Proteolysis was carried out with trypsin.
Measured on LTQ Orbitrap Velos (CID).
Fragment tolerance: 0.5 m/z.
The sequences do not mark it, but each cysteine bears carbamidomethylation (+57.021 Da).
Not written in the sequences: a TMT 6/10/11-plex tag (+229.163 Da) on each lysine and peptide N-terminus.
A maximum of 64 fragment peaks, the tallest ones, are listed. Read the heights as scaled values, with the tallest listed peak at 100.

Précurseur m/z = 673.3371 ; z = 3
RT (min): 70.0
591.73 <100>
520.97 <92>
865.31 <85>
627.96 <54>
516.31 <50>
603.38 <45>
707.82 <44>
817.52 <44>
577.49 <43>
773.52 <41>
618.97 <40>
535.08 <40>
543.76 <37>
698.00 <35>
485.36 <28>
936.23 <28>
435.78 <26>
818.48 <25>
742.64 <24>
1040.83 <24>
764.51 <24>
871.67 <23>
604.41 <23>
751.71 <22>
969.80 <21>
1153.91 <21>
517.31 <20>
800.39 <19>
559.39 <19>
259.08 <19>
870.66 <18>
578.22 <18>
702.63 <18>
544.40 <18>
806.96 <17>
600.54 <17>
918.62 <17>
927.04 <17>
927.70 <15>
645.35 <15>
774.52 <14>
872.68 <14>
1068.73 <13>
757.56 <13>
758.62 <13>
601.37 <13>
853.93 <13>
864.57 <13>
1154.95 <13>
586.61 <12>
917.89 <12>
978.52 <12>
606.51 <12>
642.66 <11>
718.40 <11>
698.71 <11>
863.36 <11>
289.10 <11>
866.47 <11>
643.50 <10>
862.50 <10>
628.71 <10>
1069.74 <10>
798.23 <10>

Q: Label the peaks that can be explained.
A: 535.08 y4 | 606.51 y5 | 764.51 y7 | 865.31 y8 | 978.52 y9 | 559.39 b3 | 773.52 b5 | 870.66 b6 | 969.80 b7 | 1040.83 b8 | 520.97 b8²⁺ | 1153.91 b9 | 577.49 b9²⁺ | 627.96 b10²⁺ | 742.64 b13²⁺ | 871.67 b15²⁺ | 936.23 b16²⁺ | 645.35 y6-H2O | 618.97 b10-H2O²⁺ | 698.00 b12-H2O²⁺ | 798.23 b14-H2O²⁺ | 774.52 b5+i | 866.47 y8+i | 1154.95 b9+i

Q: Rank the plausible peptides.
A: TDLVDPVALTTGAEEEE
Assignment confidence: 0.99

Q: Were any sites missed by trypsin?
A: It has none.

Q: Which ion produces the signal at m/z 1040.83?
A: The peak at m/z 1040.83 is assigned to b8, which represents the first 8 residues (TDLVDPVA), charge 1+.

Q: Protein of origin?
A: Uncharacterized protein (PCAL00307_LOCUS22436, A0A7S4EEB1), residues 116 to 132.